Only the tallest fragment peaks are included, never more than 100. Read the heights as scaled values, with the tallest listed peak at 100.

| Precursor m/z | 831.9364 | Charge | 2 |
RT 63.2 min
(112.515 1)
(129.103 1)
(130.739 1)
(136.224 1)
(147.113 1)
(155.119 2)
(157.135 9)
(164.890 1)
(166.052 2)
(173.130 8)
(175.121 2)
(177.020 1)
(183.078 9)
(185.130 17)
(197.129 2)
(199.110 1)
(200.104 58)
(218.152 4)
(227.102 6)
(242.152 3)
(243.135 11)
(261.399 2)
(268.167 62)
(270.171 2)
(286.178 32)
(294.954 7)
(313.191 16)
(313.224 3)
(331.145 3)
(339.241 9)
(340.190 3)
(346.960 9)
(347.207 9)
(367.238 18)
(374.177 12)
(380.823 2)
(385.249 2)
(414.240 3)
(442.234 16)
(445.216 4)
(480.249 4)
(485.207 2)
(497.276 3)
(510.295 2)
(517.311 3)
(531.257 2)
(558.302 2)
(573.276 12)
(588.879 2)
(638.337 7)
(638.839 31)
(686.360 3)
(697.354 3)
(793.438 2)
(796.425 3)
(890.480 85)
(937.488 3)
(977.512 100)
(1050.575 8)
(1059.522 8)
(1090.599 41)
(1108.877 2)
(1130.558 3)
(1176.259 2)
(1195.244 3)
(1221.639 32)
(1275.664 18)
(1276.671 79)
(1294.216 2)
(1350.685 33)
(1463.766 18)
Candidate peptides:
#1 AQIEMLSPFEAVATR (99%)
Modifications: none | Formula: C73H119N19O23S | Monoisotopic mass: 1661.8447 Da | Matched intensity: 53% | Bond coverage: 10 of 14 | From protein: HAUS augmin-like complex subunit 8 (HAUS8, Q9BT25) | Location: 214-228 | Taxon: Homo sapiens | Measured neutral mass: 1661.858 Da
Peak assignments: 175.121 y1; 347.207 y3; 517.311 y5; 890.480 y8; 977.512 y9; 1090.599 y10; 1221.639 y11; 1350.685 y12; 1463.766 y13; 796.425 y14 2+; 200.104 b2; 313.191 b3; 442.234 b4; 573.276 b5; 686.360 b6; 183.078 b2-NH3; 414.240 a4; 242.152 QI internal; 243.135 IE internal; 374.177 IEM internal

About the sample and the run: The biological source of the sample is Homo sapiens. The experiment used HCD for fragmentation.